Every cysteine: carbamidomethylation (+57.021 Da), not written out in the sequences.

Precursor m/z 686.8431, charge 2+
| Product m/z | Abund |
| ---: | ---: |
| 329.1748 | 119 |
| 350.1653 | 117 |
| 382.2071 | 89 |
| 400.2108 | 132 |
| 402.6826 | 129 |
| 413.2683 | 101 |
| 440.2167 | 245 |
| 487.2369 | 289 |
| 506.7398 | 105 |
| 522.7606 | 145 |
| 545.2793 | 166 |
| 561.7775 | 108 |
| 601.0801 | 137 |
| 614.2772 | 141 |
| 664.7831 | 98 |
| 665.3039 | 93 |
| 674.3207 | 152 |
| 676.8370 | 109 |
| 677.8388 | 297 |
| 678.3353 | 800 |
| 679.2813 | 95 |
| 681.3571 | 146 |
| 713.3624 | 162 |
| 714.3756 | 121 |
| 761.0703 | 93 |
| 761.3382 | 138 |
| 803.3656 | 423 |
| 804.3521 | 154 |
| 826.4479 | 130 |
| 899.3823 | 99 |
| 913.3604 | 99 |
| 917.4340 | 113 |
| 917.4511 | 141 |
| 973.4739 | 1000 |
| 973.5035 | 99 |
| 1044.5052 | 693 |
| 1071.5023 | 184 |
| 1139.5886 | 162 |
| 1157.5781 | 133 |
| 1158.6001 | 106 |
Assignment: QSIAGLEENFHK
Certainty: 0.99
PTMs: none
Backbone bonds with an ion: 6 of 11
Species: Homo sapiens
Neutral mass: 1371.672 Da
Cleavage: one end was not made by the enzyme
Marked peaks:
329.1748 → b3
382.2071 → b4-H2O
400.2108 → b4
440.2167 → b5-NH3
487.2369 → y8²⁺
522.7606 → y9²⁺
545.2793 → y4
674.3207 → y5
677.8388 → parent-H2O²⁺
678.3353 → parent-NH3²⁺
681.3571 → b7-H2O
803.3656 → y6
973.4739 → y8
1044.5052 → y9
1071.5023 → b10-H2O
1139.5886 → y10-H2O
1157.5781 → y10

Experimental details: Material from Homo sapiens was analysed. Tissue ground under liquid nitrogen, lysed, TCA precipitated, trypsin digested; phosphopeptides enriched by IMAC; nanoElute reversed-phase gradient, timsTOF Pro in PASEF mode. Sample conditions: material: esophagogastric junction tissue. The digesting enzyme was trypsin.